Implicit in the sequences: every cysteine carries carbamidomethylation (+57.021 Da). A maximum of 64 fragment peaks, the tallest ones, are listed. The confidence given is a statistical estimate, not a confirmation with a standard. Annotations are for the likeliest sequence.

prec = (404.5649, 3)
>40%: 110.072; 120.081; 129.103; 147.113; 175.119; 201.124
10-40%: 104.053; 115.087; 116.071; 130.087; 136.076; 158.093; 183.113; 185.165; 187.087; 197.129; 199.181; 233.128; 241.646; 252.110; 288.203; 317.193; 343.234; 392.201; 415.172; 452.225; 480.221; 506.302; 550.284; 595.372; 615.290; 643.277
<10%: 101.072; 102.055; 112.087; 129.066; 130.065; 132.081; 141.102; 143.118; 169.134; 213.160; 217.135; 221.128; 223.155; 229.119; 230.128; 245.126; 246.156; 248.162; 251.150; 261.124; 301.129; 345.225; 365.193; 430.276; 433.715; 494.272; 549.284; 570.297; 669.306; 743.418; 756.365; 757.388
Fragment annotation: y1 at 147.11 | y3 at 343.23 | y4 at 506.30 | y6 at 757.39 | y1-H2O at 129.10 | y1-NH3 at 130.09 | a2 at 199.18 | int. INH at 365.19 | int. NHY at 415.17 | int. DINH at 480.22 | Imm-H at 110.07 | Imm-Y at 136.08
Sequences that fit:
- IIDINHYPVK	0.90
Formula: C57H90N14O15 | Matched intensity: 33% | Protein: Ribonucleoside-diphosphate reductase large chain (rnr-1, Q9UW15) | Position in protein: 481-490 | Protein's organism: Neurospora crassa | Precursor neutral mass: 1210.673 Da

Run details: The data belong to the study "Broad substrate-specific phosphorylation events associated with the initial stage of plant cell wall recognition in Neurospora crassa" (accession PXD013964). This sample is of Neurospora crassa origin. The sample: strain: FGSC 2489; genotype: wild type; medium: Vogel's salts, pre-grown on 2% sucrose; treatment: D-galacturonic acid + L-rhamnose; dose: 1 mM each; time: 2 minute. Digestion was done with trypsin. For these measurements the instrument was Q Exactive.